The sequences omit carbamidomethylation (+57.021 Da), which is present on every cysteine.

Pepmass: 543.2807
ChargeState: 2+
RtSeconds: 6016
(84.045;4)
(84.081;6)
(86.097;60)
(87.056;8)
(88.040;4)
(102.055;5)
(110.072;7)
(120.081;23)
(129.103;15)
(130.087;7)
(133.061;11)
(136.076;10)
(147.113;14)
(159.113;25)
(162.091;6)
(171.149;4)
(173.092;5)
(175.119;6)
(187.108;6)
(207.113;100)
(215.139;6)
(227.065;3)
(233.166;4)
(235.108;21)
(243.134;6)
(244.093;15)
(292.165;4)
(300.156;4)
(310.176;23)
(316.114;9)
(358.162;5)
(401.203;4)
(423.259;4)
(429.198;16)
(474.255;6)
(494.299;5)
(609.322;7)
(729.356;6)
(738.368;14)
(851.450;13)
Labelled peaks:
y1 +K	147.113
y2 +Y	310.176
y3 +I	423.259
y4 +A	494.299
y5 +D	609.322
y6 +E	738.368
y7 +I	851.450
b2 +SF	235.108
y1-18	129.103
y1-17	130.087
y2-18	292.165
a2	207.113
internal IE-28	215.139
internal IE	243.134
internal DAI	300.156
internal EDA	316.114
internal IED	358.162
internal IEDA	429.198
imm(E-18)	84.045
imm(K-17)	84.081
imm(L/I)	86.097
imm(D)	88.040
imm(E)	102.055
imm(F)	120.081
imm(Y)	136.076
Call: SFIEDAIYK - near certain
PTMs: none | Molecular formula: C51H76N10O16 | Monoisotopic mass: 1084.5441 Da | Precursor mass error: +2.5 ppm | Matched intensity: 77% | Bonds covered: 7 of 8 | Protein match: SSD domain-containing protein (ptr-24, B6VQ56) | Residues: 641-649 | Organism: Caenorhabditis elegans | Precursor neutral mass: 1084.547 Da | Order not shown by the fragments: S1-F2

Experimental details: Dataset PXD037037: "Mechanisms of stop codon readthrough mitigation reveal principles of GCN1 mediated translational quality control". The study covers Caenorhabditis elegans and Homo sapiens. Digestion was done with trypsin. Measured on Q Exactive HF (HCD).